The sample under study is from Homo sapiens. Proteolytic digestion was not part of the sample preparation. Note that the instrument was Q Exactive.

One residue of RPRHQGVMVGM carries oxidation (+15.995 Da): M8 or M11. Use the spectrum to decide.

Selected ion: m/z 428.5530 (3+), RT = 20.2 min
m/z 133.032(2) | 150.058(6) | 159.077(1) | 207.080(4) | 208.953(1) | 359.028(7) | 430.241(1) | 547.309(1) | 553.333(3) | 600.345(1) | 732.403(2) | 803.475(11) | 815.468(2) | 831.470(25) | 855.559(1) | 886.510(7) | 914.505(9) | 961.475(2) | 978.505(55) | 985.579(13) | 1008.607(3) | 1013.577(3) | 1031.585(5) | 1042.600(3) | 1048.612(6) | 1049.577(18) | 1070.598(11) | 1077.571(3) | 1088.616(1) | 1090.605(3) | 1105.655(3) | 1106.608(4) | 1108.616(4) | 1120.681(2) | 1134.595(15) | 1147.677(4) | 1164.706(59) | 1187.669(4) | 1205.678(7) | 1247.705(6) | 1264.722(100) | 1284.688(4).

The modification lies on M8, hence RPRHQGVM[Oxidation]VGM. The signal assigned to y1 at 150.058, b8 at 978.505 and b10 at 1134.595 is compatible with M8 and not with M11.

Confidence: very high, 99%
Assignments: {"y1": 150.058, "y2": 207.080, "b6": 732.403, "a7": 803.475, "b7": 831.470, "b8-CH4SO": 914.505, "b8-NH3": 961.475, "b8": 978.505, "b9-CH4SO": 1013.577, "a9": 1049.577, "b10-CH4SO": 1070.598, "b9": 1077.571, "b10": 1134.595}